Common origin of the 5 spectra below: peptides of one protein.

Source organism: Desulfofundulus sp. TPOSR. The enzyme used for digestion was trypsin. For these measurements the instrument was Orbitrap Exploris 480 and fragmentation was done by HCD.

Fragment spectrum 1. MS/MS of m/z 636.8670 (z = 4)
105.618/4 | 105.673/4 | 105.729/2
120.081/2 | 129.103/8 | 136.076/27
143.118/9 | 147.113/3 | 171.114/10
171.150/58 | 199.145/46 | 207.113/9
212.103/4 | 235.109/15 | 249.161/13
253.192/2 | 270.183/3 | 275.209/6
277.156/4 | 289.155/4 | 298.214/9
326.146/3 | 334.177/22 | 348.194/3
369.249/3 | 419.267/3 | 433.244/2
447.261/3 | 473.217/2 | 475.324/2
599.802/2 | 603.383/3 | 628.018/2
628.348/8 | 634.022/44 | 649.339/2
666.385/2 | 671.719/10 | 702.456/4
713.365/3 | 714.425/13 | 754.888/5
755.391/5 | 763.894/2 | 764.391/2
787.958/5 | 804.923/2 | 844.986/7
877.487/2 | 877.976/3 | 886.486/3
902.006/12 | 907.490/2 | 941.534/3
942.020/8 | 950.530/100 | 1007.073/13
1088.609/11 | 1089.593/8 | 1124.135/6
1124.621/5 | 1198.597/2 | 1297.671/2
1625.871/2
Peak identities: 120.081 immonium F; 129.103 y1-18; 136.076 immonium Y; 143.118 int. VA-28; 147.113 y1; 171.114 int. VA; 171.150 a2; 199.145 b2; 207.113 int. AY-28; 212.103 int. PN; 235.109 int. AY; 249.161 int. YL-28; 270.183 int. VVA; 275.209 y2; 277.156 int. YL; 298.214 b3; 326.146 int. PNN; 334.177 int. VAY; 348.194 int. AYL; 369.249 b4; 433.244 int. VVAY; 447.261 int. VAYL; 473.217 int. PNNF; 475.324 y4; 603.383 y5; 634.022 y16(3+); 671.719 y17(3+); 702.456 y6; 714.425 y12(2+); 787.958 y13(2+); 844.986 y14(2+); 902.006 y15(2+); 941.534 y16-18(2+); 942.020 y16-17(2+); 950.530 y16(2+); 1007.073 y17(2+); 1088.609 y18(2+); 1124.135 y19(2+)
Possible identities: {"VVVAYLPNNFPRFPEVVQTVKK": "secure, 99%"}

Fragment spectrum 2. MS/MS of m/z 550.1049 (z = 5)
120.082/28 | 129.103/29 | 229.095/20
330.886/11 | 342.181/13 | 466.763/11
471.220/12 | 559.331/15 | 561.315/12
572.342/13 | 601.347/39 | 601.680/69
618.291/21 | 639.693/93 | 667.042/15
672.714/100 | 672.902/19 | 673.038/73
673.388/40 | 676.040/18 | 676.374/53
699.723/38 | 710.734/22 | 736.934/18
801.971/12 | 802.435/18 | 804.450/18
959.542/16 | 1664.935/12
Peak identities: 120.082 immonium F; 229.095 b2; 342.181 b3; 466.763 y7(2+); 471.220 b4; 561.315 y4; 572.342 y14(3+); 601.347 y15(3+); 601.680 y15(3+) iso1; 618.291 b5; 639.693 y16(3+); 672.714 y17(3+); 672.902 y11(2+); 736.934 y12(2+); 802.435 y20(3+); 804.450 y6
Possible identities: {"NNIEFIVDSLEKVEALKKDLWSR": "secure, 99%"}

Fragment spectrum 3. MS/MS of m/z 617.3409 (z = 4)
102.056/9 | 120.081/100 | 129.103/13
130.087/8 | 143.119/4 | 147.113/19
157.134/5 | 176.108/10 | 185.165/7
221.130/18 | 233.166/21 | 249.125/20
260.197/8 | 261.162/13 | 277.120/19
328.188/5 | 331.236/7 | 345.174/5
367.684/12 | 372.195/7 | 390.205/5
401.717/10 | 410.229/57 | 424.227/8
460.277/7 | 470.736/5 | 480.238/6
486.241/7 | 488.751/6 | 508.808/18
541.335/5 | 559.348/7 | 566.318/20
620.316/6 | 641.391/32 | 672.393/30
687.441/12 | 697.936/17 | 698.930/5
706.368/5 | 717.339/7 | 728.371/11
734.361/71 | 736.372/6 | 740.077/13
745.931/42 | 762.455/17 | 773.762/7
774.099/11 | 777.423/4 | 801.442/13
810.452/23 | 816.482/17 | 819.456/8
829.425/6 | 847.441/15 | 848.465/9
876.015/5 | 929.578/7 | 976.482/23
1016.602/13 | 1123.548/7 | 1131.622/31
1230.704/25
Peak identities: 102.056 immonium E; 120.081 immonium F; 129.103 y1-18; 130.087 y1-17; 147.113 y1; 221.130 a2; 233.166 int. FI-28; 249.125 b2; 260.197 y2; 261.162 int. FI; 277.120 int. EF; 328.188 int. IVD; 331.236 y3; 367.684 b6(2+); 372.195 int. IEF-18; 390.205 int. IEF; 424.227 b7(2+); 460.277 y4; 480.238 b8-17(2+); 486.241 int. TRNN; 488.751 b8(2+); 508.808 y9(2+); 541.335 y5-18; 559.348 y5; 566.318 y10(2+); 620.316 b5; 672.393 y12(2+); 687.441 y6; 706.368 a6; 717.339 b6-17; 734.361 b6; 736.372 b19(3+); 740.077 y19(3+); 745.931 y13(2+); 773.762 y20(3+); 774.099 y20(3+) iso1; 801.442 y14-18(2+); 810.452 y14(2+); 816.482 y7; 829.425 b7-18; 847.441 b7; 929.578 y8; 976.482 b8; 1016.602 y9; 1123.548 b9; 1131.622 y10; 1230.704 y11
Possible identities: {"FTTRNNIEFIVDSLEKVEALK": "secure, 99%"}

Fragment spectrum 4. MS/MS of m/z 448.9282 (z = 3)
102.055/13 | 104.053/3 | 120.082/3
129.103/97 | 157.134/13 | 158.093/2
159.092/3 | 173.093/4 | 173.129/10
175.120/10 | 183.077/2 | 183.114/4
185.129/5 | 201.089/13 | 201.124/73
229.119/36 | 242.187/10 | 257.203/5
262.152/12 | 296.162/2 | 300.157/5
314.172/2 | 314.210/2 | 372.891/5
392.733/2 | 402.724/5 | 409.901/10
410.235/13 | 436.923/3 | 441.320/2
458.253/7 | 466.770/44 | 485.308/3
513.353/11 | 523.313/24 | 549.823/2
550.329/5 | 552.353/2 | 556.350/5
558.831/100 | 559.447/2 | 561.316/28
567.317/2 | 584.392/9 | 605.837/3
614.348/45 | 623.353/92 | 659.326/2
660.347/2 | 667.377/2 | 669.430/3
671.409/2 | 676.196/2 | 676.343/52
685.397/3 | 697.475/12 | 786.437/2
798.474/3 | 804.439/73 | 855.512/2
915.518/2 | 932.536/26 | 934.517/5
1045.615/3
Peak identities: 102.055 immonium E; 157.134 int. AL-28; 158.093 y1-17; 159.092 immonium W; 173.093 int. EA-28; 175.120 y1; 183.077 int. EA-18; 185.129 int. AL; 201.089 int. EA; 201.124 a2; 229.119 b2; 242.187 int. LK; 262.152 y2; 296.162 int. EAL-18; 300.157 b3; 314.172 int. EAL; 372.891 y9(3+); 392.733 b7(2+); 402.724 y6(2+); 441.320 int. ALKK; 458.253 y7-17(2+); 466.770 y7(2+); 485.308 int. LKKD; 523.313 y8(2+); 549.823 y9-18(2+); 558.831 y9(2+); 561.316 y4; 614.348 y10-18(2+); 623.353 y10(2+); 669.430 b6; 676.343 y5; 804.439 y6; 932.536 y7; 1045.615 y8
Possible identities: {"VEALKKDLWSR": "secure, 99%"}

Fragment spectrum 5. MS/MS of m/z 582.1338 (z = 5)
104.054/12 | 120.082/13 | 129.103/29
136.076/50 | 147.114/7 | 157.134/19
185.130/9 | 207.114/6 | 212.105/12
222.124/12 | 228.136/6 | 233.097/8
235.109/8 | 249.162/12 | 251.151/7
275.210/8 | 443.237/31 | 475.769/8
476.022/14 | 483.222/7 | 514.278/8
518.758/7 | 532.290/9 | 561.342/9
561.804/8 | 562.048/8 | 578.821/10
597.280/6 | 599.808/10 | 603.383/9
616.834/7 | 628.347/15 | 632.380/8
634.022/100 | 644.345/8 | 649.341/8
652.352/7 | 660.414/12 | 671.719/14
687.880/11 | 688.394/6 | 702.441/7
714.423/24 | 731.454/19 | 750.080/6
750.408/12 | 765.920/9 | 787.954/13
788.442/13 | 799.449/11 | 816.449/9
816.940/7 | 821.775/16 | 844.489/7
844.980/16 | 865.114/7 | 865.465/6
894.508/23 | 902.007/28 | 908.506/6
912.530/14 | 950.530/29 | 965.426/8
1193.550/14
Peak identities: 120.082 immonium F; 129.103 y1-18; 136.076 immonium Y; 147.114 y1; 207.114 a2; 212.105 int. PN; 228.136 int. VQ; 235.109 b2; 275.210 y2; 561.342 b5; 603.383 y5; 634.022 y16(3+); 660.414 b6; 671.719 y17(3+); 702.441 y6; 714.423 y12(2+); 731.454 b7; 787.954 y13(2+); 844.980 y14(2+); 894.508 b8; 902.007 y15(2+); 950.530 y16(2+)
Possible identities: {"FSKVVVAYLPNNFPRFPEVVQTVKK": "secure, 99%"}
Looks chimeric with: AGDIIHDQDVEILNPDLHIATLAPNGR, 5+, precursor 582.31. Ions: 443.237 y4; 514.278 y5; 799.449 y8; 912.530 y9; 1193.550 b11

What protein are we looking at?
Dissimilatory sulfite reductase beta subunit (SAMN02745219_00873, A0A1M6DA33, Desulfofundulus thermosubterraneus).

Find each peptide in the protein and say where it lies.
FTTRNNIEFIVDSLEKVEALK (98-118), NNIEFIVDSLEKVEALKKDLWSR (102-124), VEALKKDLWSR (114-124), FSKVVVAYLPNNFPRFPEVVQTVKK (298-322), VVVAYLPNNFPRFPEVVQTVKK (301-322).

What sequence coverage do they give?
They cover 52 of 395 residues (13%).